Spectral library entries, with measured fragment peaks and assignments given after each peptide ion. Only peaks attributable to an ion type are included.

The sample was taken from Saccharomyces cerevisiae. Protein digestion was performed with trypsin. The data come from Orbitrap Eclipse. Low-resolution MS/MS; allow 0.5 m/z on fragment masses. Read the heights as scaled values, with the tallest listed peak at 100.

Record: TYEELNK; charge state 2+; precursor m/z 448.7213
237.07=47 "a2";261.13=2 "y2";265.09=22 "b2";374.22=2 "y3";394.13=3 "b3";398.28=3 "y6^2+"
439.72=38 "p-H2O^2+";503.24=6 "y4";504.19=1 "y4 M+1";523.18=2 "b4";614.25=3 "y5-H2O";632.22=100 "y5"
633.25=30 "y5 M+1";795.31=4 "y6";796.32=2 "y6 M+1"
Reliability: confident, 99%